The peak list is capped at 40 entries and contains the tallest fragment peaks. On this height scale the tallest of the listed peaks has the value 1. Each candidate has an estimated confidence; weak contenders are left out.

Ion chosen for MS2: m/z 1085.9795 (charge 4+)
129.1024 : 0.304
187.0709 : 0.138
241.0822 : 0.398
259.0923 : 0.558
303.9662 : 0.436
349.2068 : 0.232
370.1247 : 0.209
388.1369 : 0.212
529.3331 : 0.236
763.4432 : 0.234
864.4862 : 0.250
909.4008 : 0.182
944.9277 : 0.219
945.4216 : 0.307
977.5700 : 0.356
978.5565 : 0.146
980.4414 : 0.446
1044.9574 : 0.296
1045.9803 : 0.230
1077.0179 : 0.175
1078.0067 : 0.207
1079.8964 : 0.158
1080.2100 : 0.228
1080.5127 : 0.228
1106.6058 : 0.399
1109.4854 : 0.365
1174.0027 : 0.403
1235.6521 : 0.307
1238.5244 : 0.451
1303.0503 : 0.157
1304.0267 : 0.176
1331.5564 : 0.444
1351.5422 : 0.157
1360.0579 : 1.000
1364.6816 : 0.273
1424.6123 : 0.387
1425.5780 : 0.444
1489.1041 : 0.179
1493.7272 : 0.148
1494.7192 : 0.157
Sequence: KISSLSFTLEEEEEGGEEEEEAAMYEEEMEREEITTK
Posterior probability: 99%
Competing matches: nothing close
Elemental formula: C181H282N42O77S2; Theoretical neutral mass: 4339.8883 Da; Precursor mass error: +0.1 ppm; Explained intensity: 79%; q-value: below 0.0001; Species: Homo sapiens; Precursor neutral mass: 4339.889 Da; Order not fixed by the main ion series: K1-L5, S6-F7, M24-I34, T35-K37
Fragment matches: 129.1024 = y1-H2O; 187.0709 = internal EG; 241.0822 = internal EE-H2O; 259.0923 = internal EE; 349.2068 = y3; 370.1247 = internal EEE-H2O; 388.1369 = internal EEE; 529.3331 = b5; 763.4432 = b7; 864.4862 = b8; 909.4008 = y14++; 944.9277 = y15++; 945.4216 = y15++ M+1; 977.5700 = b9; 980.4414 = y16++; 1044.9574 = y17++; 1106.6058 = b10; 1109.4854 = y18++; 1174.0027 = y19++; 1235.6521 = b11; 1238.5244 = y20++; 1303.0503 = y21++; 1331.5564 = y22++; 1351.5422 = y23-NH3++; 1360.0579 = y23++; 1364.6816 = b12; 1424.6123 = y24++; 1489.1041 = y25++; 1493.7272 = b13; 1494.7192 = b13 M+1

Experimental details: Species sampled: Homo sapiens. The study asks how the traditional medicine Pien Tze Huang (PZH) inhibits enterovirus A71 replication. Human rhabdomyosarcoma (RD) cells infected with EV-A71 were treated with PZH or PBS for 24 h, and whole-cell proteomes were compared by label-free quantitative proteomics. Conditions of this sample: run type: blank. Protease: trypsin. Spectra from Q Exactive HF, fragmentation method HCD.